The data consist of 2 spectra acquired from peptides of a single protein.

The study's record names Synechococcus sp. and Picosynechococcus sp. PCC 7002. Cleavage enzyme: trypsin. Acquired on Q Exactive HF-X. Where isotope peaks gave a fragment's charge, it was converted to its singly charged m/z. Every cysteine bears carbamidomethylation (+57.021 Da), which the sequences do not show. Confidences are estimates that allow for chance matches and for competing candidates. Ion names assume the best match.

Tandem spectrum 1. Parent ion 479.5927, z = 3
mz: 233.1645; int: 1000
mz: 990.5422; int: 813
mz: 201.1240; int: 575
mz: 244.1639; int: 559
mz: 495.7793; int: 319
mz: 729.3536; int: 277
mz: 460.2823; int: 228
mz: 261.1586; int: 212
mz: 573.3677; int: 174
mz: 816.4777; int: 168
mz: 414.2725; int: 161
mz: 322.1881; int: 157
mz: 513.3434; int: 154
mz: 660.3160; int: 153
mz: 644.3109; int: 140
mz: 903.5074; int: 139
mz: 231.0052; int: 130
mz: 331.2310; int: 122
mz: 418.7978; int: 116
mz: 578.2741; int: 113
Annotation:
- y9, 990.5422
- y9(2+), 495.7793
- y4, 460.2823
- y5, 573.3677
- y7, 816.4777
- y8, 903.5074
- y3, 331.2310
Best match: GEFISSDKLEALK - 0.99

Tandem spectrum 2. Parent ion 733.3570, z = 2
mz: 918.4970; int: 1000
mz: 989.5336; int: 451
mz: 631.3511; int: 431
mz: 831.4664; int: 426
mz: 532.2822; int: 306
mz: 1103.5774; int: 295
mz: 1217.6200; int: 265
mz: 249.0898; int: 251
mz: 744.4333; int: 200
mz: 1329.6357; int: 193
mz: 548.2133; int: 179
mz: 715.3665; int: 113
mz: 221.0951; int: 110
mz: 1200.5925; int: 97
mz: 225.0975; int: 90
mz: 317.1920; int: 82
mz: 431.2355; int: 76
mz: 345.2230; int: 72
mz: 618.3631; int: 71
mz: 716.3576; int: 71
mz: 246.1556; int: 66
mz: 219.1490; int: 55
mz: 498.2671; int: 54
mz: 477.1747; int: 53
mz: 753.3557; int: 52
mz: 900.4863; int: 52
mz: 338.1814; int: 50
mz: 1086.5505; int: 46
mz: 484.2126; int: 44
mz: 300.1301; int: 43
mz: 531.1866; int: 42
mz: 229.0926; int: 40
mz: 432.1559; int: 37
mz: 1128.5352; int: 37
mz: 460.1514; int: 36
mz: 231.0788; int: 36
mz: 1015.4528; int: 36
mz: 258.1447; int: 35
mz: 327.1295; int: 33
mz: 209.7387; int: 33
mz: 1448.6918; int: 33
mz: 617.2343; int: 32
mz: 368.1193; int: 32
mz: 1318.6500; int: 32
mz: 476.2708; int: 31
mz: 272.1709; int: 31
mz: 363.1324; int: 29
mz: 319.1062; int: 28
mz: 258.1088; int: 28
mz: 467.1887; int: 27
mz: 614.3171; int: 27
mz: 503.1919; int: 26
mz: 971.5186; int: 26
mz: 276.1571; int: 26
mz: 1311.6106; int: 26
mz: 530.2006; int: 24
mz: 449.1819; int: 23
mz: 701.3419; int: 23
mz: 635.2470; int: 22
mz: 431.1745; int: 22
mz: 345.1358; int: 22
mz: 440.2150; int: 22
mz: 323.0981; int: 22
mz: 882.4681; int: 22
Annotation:
- y9, 918.4970
- y10, 989.5336
- y6, 631.3511
- y8, 831.4664
- y5, 532.2822
- y11, 1103.5774
- y12, 1217.6200
- b2, 249.0898
- y7, 744.4333
- b5, 548.2133
- a2, 221.0951
- y12-17, 1200.5925
- y3, 317.1920
- y4, 431.2355
- y2, 246.1556
- b4, 477.1747
- y9-18, 900.4863
- y11-17, 1086.5505
- b5-64, 484.2126
- int(NNA), 300.1301
- b5-17, 531.1866
- int(NN), 229.0926
- b4-17, 460.1514
- b2-18, 231.0788
- b6-18, 617.2343
- b3, 363.1324
- y10-18, 971.5186
- b5-18, 530.2006
- a4, 449.1819
- b6, 635.2470
Best match: M(ox)TNNASSIVTNAAR - 0.99

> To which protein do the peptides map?
C-phycocyanin subunit beta (cpcB, P03944, Picosynechococcus sp.).

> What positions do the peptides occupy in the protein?
GEFISSDKLEALK (16-28), MTNNASSIVTNAAR (44-57).

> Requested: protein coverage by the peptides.
The peptides include 27 of the 172 residues of the protein (16%).